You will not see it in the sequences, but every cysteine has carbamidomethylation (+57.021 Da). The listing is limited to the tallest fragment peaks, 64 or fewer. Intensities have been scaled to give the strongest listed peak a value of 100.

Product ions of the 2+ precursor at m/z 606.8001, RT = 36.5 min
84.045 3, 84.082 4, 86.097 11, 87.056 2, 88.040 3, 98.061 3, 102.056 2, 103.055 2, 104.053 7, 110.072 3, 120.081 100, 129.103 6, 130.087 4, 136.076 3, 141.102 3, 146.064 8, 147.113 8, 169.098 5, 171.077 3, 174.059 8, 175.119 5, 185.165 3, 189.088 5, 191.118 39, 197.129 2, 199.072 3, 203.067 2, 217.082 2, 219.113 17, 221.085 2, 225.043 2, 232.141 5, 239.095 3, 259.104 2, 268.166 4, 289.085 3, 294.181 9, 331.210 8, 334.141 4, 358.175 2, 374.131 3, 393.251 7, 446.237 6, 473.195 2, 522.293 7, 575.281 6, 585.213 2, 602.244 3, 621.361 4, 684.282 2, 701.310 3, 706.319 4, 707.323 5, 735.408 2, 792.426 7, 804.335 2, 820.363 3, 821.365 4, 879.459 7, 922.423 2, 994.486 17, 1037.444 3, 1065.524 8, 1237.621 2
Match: AFDISNDGVFK
Assignment confidence: 0.95
Other possibilities: nothing close
Modifications: none
Molecular formula: C55H81N13O18
Theoretical neutral mass: 1211.5823 Da
Precursor error: +2.8 ppm
Explained intensity: 57%
Bond coverage: 5 of 10
Residues whose order the peaks leave open: A1-F2, I4-G8
Labelled peaks: 84.082 -> Imm-K-NH3 | 86.097 -> Imm-L/I | 87.056 -> Imm-N | 88.040 -> Imm-D | 120.081 -> Imm-F | 129.103 -> y1-H2O | 130.087 -> y1-NH3 | 147.113 -> y1 | 191.118 -> a2 | 219.113 -> b2 | 294.181 -> y2 | 334.141 -> b3 | 374.131 -> SNDG internal | 393.251 -> y3 | 879.459 -> y8 | 994.486 -> y9

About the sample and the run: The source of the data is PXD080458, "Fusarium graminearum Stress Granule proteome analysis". The sample was sourced from Fusarium graminearum. The study characterises heat shock-induced stress granule-like structures in the wheat pathogen Fusarium graminearum, using purification followed by RNA-seq and proteomics. Proteins in the stress granule-enriched fraction were compared with whole-cell lysate under heat shock to find putative stress granule components, such as the mRNA export factor FgYra1. Stress granule-enriched fraction separated by SDS-PAGE; bands excised and trypsin digested; EASY-nLC-1000 with PepMap C18, 90 min gradient; Q Exactive, positive mode, data-dependent top-10 HCD. Cleaved with trypsin. Which instrument? Q Exactive.